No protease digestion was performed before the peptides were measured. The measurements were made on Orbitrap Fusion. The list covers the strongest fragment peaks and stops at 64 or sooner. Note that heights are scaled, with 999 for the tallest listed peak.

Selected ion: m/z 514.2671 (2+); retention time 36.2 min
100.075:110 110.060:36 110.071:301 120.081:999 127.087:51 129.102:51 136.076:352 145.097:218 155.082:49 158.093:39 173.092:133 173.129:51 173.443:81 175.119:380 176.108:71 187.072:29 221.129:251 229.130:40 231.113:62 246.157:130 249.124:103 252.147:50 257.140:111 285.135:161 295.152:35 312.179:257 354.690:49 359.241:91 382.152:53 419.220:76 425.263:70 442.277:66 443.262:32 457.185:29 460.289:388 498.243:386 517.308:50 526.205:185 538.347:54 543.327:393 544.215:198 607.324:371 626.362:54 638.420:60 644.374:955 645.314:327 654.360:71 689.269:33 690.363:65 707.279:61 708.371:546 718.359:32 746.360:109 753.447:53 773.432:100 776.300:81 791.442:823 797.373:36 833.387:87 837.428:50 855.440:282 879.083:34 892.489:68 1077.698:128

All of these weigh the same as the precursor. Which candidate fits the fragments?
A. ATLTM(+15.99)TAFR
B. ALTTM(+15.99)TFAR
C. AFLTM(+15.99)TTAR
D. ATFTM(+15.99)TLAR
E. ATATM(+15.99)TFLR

D
b and y ion matches: 3 for A, 2 for B, 2 for C, 9 for D and 3 for E.

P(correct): 99%
Marked peaks: 120.081 F immonium, 644.374 y6-64, 791.442 y7-64, 708.371 y6, 543.327 y5-64, 460.289 y4, 175.119 y1, 607.324 y5, 855.440 y7, 145.097 a2, 173.092 b2, 246.157 y2, 359.241 y3, 419.220 y7-18(2+), 892.489 y8-64, 442.277 y4-18, 690.363 y6-18, 837.428 y7-18, 155.082 b2-18, 354.690 y6(2+), 229.130 y2-17, 158.093 y1-17, 443.262 y4-17